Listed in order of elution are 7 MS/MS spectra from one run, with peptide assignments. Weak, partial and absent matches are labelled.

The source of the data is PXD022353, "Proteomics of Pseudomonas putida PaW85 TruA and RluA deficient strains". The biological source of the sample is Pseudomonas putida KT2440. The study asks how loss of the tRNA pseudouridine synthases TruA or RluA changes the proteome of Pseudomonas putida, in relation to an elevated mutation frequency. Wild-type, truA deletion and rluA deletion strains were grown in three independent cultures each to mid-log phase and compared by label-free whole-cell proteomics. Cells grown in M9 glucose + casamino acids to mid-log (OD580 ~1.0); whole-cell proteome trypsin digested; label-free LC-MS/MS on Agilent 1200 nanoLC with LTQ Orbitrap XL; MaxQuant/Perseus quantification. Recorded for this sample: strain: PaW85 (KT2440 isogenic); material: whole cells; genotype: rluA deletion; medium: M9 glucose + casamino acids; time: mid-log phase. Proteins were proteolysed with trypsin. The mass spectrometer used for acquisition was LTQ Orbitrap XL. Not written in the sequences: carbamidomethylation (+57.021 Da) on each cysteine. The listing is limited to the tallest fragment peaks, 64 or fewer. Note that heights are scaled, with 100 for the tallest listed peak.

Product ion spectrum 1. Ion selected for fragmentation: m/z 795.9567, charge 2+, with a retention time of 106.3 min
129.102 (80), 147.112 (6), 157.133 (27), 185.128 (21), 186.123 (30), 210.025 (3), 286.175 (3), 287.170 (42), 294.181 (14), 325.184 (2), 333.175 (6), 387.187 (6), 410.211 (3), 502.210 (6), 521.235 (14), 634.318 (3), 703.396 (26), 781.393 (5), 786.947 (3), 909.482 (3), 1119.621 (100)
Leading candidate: AITGKPIKFIGMGEK via the M+1 peak (confidence 99%)
Fragment assignments: 147.112 = y1 +K, 333.175 = y3 +GE, 521.235 = y5 +GM, 634.318 = y6 +I, 781.393 = y7 +F, 909.482 = y8 +K, 1119.621 = y10 +PI, 703.396 = y13²⁺ +TGK, 185.128 = b2 +AI, 286.175 = b3 +T, 129.102 = y1-H2O, 325.184 = b4-H2O, 157.133 = a2, 786.947 = precursor-NH3²⁺, 186.123 = int GK, 287.170 = int TGK

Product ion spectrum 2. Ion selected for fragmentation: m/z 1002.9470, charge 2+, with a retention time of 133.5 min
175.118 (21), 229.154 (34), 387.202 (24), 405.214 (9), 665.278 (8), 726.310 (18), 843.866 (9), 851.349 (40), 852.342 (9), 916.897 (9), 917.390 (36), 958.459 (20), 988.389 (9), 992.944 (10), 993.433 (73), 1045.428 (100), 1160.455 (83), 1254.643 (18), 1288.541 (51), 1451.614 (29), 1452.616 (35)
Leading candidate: GLFSFYKDGHGECCGIR via the M+2 peak (confidence 99%)
Fragment assignments: 175.118 = y1 +R, 665.278 = y5, 851.349 = y7 +GE, 988.389 = y8 +H, 1045.428 = y9 +G, 1160.455 = y10 +D, 1288.541 = y11 +K, 1451.614 = y12 +Y, 726.310 = y12²⁺, 916.897 = y15²⁺ +FSF, 405.214 = b4, 958.459 = b8, 387.202 = b4-H2O, 992.944 = precursor-H2O²⁺, 993.433 = precursor-NH3²⁺, 1452.616 = y12 isotope

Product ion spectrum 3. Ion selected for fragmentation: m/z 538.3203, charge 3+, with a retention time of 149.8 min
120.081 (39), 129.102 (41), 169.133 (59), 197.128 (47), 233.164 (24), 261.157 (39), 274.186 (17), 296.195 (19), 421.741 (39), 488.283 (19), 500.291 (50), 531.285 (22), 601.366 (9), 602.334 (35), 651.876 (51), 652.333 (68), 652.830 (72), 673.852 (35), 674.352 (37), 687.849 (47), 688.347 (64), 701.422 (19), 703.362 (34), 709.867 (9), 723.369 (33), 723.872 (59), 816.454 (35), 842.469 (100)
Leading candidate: LPVVVYVPKDVEVR via the M+1 peak (confidence 85%)
Fragment assignments: 274.186 = y2 +VR, 842.469 = y7, 421.741 = y7²⁺, 602.334 = y10²⁺ +VYV, 651.876 = y11²⁺ +V, 701.422 = y12²⁺ +V, 500.291 = y13³⁺ +P, 296.195 = int PVV, 488.283 = int YVPK

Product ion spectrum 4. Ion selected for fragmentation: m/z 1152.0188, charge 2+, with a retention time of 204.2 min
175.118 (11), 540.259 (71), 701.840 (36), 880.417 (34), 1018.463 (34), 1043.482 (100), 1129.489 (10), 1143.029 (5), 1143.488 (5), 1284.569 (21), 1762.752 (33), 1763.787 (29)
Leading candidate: TDNPDELDRLDSLYDYMAR via the M+1 peak (confidence 90%)
Fragment assignments: 175.118 = y1 +R, 540.259 = y4 +YMA, 1018.463 = y8, 701.840 = y11²⁺ +RLD, 880.417 = y14²⁺ +ELD, 1043.482 = y17²⁺ +NPD, 1284.569 = b11

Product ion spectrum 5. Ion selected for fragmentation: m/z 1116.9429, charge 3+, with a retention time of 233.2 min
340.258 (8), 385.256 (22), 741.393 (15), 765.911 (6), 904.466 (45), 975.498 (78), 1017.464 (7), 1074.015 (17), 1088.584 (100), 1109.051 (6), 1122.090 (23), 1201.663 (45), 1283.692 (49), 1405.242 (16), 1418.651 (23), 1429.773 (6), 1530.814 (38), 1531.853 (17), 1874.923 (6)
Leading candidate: LLLAQGADPLIANDNGQLPIAGAAFKGDLAMIR via the M+1 peak (confidence 60%)
Fragment assignments: 765.911 = y15²⁺, 1122.090 = y22²⁺, 1283.692 = y25²⁺ +PLI, 1405.242 = y28²⁺ +GAD, 340.258 = b3 +LLL, 1429.773 = b29²⁺, 1530.814 = b31²⁺ +AM

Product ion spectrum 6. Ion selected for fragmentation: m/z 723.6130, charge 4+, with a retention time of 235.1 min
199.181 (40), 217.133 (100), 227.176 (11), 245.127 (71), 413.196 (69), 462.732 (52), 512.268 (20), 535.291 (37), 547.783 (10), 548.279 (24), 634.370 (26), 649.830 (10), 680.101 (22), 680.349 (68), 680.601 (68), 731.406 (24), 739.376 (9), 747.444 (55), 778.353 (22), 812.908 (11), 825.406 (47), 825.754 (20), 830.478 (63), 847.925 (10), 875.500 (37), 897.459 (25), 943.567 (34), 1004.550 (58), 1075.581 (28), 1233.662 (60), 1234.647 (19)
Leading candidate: GDPFINESHVVAFGWGTAEQLVEMKK via the M+2 peak (confidence 90%)
Fragment assignments: 535.291 = y4, 634.370 = y5 +V, 747.444 = y6 +L, 875.500 = y7 +Q, 1004.550 = y8 +E, 1075.581 = y9 +A, 1233.662 = y11 +GT, 847.925 = y15²⁺, 897.459 = y16²⁺ +V, 680.101 = y24⁴⁺, 680.349 = y24⁴⁺ isotope, 680.601 = y24⁴⁺ 2nd isotope

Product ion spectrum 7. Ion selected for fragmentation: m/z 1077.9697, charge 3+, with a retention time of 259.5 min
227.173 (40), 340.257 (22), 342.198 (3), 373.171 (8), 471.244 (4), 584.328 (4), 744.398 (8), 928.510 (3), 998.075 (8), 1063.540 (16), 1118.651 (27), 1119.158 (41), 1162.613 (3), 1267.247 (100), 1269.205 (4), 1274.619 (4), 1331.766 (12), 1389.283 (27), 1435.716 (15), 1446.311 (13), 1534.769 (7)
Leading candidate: LLLLDEPSLGLAPIIIQQIFDIIEQLRR via the M+2 peak (confidence 90%)
Fragment assignments: 998.075 = y16²⁺, 1118.651 = y19²⁺ +GLA, 1267.247 = y22²⁺ +PSL, 1331.766 = y23²⁺ +E, 1389.283 = y24²⁺ +D, 227.173 = b2 +LL, 340.257 = b3 +L, 342.198 = y5-H2O²⁺, 471.244 = int LLDE, 1119.158 = y19²⁺ isotope